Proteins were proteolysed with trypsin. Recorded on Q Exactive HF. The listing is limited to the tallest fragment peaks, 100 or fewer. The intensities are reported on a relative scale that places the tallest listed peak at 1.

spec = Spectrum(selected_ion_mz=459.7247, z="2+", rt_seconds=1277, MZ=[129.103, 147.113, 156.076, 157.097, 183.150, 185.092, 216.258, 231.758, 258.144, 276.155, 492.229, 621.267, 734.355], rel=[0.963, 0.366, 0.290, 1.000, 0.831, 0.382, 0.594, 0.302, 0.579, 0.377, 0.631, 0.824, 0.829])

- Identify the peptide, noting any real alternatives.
  SPIESEEK
Certainty: confident, 99%
Could also be: n/a

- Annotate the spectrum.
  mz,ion
129.103,y1-H2O
147.113,y1
157.097,a2
185.092,b2
258.144,y2-H2O
276.155,y2
492.229,y4
621.267,y5
734.355,y6

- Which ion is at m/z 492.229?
  The ion y4 accounts for m/z 492.229: the last 4 residues (SEEK), charge 1+.

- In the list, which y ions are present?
  y1, y2, y4, y5 and y6.

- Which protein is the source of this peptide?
  Riboflavin transporter MCH5 (ALT_1517, A0AAN4PDU8, Aspergillus lentulus), residues 15 to 22 (not unique: other genes encoding it, 1).

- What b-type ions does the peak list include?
  b2.